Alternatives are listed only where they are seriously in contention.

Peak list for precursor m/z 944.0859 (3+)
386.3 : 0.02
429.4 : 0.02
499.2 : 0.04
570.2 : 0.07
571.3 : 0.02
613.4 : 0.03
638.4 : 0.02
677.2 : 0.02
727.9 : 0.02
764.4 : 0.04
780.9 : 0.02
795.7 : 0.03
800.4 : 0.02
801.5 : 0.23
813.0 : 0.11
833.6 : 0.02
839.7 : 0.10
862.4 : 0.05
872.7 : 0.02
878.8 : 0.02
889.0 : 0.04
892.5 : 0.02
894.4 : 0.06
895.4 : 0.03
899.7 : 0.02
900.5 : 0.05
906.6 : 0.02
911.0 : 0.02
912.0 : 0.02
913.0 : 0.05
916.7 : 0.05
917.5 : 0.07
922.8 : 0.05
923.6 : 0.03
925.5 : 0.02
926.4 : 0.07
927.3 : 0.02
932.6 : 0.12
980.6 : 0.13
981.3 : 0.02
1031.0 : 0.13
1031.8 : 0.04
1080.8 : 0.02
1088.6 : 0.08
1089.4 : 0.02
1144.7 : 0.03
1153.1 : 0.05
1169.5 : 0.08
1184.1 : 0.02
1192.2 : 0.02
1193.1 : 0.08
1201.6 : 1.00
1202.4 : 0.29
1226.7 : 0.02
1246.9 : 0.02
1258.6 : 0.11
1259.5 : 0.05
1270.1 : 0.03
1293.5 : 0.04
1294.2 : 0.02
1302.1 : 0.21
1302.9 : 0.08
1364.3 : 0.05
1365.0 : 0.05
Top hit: LNSNPEDTATYGLNDFADKSPEEM[+15.9949]R - confident
Mods: oxidation on M24; Molecular formula: C118H180N32O47S; Monoisotopic mass: 2829.2399 Da; Matched intensity: 53%; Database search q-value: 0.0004; From protein: Cathepsin propeptide inhibitor domain-containing protein (BEMITA_LOCUS4828, A0A9P0A759); Organism: Bemisia tabaci; Stretches of unproven order: L1-N2, A9-T10, G12-D15, F16-D18, S20-R25
Peak annotations:
386.3 : 0.02 n/a
429.4 : 0.02 n/a
499.2 : 0.04 n/a
570.2 : 0.07 n/a
571.3 : 0.02 n/a
613.4 : 0.03 y10^2+
638.4 : 0.02 n/a
677.2 : 0.02 n/a
727.9 : 0.02 n/a
764.4 : 0.04 y6
780.9 : 0.02 n/a
795.7 : 0.03 n/a
800.4 : 0.02 n/a
801.5 : 0.23 y21^3+
813.0 : 0.11 y14^2+
833.6 : 0.02 n/a
839.7 : 0.10 y22^3+
862.4 : 0.05 n/a
872.7 : 0.02 n/a
878.8 : 0.02 n/a
889.0 : 0.04 n/a
892.5 : 0.02 y7
894.4 : 0.06 y15^2+
895.4 : 0.03 n/a
899.7 : 0.02 n/a
900.5 : 0.05 n/a
906.6 : 0.02 n/a
911.0 : 0.02 n/a
912.0 : 0.02 n/a
913.0 : 0.05 n/a
916.7 : 0.05 n/a
917.5 : 0.07 n/a
922.8 : 0.05 n/a
923.6 : 0.03 n/a
925.5 : 0.02 n/a
926.4 : 0.07 n/a
927.3 : 0.02 n/a
932.6 : 0.12 n/a
980.6 : 0.13 y17^2+
981.3 : 0.02 n/a
1031.0 : 0.13 y18^2+
1031.8 : 0.04 n/a
1080.8 : 0.02 n/a
1088.6 : 0.08 y19^2+
1089.4 : 0.02 n/a
1144.7 : 0.03 n/a
1153.1 : 0.05 y20^2+
1169.5 : 0.08 n/a
1184.1 : 0.02 n/a
1192.2 : 0.02 n/a
1193.1 : 0.08 n/a
1201.6 : 1.00 y21^2+
1202.4 : 0.29 n/a
1226.7 : 0.02 n/a
1246.9 : 0.02 n/a
1258.6 : 0.11 y22^2+
1259.5 : 0.05 n/a
1270.1 : 0.03 n/a
1293.5 : 0.04 n/a
1294.2 : 0.02 n/a
1302.1 : 0.21 y23^2+
1302.9 : 0.08 n/a
1364.3 : 0.05 n/a
1365.0 : 0.05 n/a

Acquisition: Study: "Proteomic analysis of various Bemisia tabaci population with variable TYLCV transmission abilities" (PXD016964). The sample material stems from Bemisia tabaci. Sample conditions: material: whole adult insects; medium: cotton seedlings. Proteins were digested with trypsin. Mass spectrometer used: LTQ Orbitrap Velos. Fragment m/z values are accurate only to about 0.5.